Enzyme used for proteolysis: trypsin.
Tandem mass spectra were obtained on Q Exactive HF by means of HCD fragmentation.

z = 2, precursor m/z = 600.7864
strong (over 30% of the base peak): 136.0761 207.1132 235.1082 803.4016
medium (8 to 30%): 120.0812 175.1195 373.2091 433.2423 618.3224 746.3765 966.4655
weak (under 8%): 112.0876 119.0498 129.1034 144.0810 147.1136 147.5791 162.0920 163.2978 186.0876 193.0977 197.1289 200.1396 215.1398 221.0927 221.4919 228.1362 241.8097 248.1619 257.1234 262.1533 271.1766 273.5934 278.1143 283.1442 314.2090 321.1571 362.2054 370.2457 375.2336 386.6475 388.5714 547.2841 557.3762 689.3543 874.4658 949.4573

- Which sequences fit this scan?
  SFYGGAANANTK
Confidence in the match: near certain, 99%

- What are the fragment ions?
  147.11 y1 +K
248.16 y2 +T
362.21 y3 +N
433.24 y4 +A
547.28 y5 +N
618.32 y6 +A
689.35 y7 +A
746.38 y8 +G
803.40 y9 +G
966.47 y10 +Y
235.11 b2 +SF
129.10 y1-H2O
207.11 a2
186.09 int(AN)
193.10 int(YG-CO)
221.09 int(YG)
257.12 int(AAN)
278.11 int(YGG)
120.08 immonium F
136.08 immonium Y